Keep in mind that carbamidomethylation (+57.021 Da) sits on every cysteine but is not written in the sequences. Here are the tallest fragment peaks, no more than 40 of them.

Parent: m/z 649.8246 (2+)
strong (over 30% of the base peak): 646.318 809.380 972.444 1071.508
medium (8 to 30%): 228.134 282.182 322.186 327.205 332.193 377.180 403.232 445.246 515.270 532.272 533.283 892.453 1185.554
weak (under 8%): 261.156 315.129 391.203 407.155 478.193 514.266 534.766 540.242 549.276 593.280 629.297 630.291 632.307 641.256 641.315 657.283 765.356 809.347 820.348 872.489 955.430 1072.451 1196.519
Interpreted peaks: 228.134 is b2 | 261.156 is y3 | 315.129 is internal NEA | 327.205 is b3 | 332.193 is y4 | 377.180 is internal NVY | 403.232 is y5 | 407.155 is internal YNE | 478.193 is internal YNEA | 514.266 is y6-H2O | 532.272 is y6 | 540.242 is internal NVYY | 593.280 is y11(2+) | 629.297 is y7-NH3 | 641.315 is precursor-NH3(2+) | 646.318 is y7 | 809.380 is y8 | 972.444 is y9 | 1071.508 is y10 | 1185.554 is y11
Peptide matches:
- INVYYNEAAGGK | 99%
Mods: none
Chemical formula: C58H87N15O19
Monoisotopic mass: 1297.6303 Da
Mass error: +3.4 ppm
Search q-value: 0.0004

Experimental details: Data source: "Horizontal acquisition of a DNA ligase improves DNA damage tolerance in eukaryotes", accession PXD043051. Organism(s): Adineta vaga. Recorded for this sample: material: whole animal soluble protein extract. Digestion was done with trypsin. Run on timsTOF Pro.